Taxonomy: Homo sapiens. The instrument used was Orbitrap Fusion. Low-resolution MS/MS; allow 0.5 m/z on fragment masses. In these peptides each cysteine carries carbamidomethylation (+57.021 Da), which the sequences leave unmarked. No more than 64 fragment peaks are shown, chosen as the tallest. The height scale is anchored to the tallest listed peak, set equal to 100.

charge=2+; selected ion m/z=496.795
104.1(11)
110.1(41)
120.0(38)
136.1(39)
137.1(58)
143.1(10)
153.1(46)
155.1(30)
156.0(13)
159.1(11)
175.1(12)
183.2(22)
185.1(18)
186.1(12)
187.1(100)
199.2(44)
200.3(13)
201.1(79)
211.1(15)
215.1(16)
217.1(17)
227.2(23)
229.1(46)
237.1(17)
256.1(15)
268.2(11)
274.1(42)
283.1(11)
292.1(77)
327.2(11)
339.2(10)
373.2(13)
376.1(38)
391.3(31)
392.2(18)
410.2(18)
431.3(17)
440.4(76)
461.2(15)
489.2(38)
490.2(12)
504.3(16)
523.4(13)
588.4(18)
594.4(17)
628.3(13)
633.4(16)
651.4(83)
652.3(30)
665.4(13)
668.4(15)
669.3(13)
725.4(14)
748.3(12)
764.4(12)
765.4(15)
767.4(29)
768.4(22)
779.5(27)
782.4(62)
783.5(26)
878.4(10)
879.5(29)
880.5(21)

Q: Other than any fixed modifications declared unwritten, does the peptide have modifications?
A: Yes, as follows: a heavy SILAC label on K8.

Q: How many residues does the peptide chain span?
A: Residues: 8.

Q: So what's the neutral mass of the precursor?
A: It is 991.575 Da, since (m/z − 1.00728) × 2 gives that value.

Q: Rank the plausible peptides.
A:
1. IPMFIVHK[Label:13C(6)15N(2)]: very high

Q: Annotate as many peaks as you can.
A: 651.4: y_5 | 292.1: y_2 | 440.4: y_7 2+ | 782.4: y_6 | 137.1: y_1-H2O | 274.1: y_2-H2O | 110.1: H immonium | 120.0: F immonium | 489.2: b_4 | 391.3: y_3 | 155.1: y_1 | 652.3: y_5 isotope | 879.5: y_7 | 783.5: y_6 isotope | 183.2: a_2 | 504.3: y_4 | 211.1: b_2 | 461.2: a_4 | 765.4: y_6-NH3 | 373.2: y_3-H2O | 490.2: b_4 isotope | 104.1: M immonium

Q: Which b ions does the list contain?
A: b2 and b4.

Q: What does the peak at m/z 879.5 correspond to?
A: Assignment for m/z 879.5: y_7, i.e. the last 7 residues (PMFIVHK), charge 1+.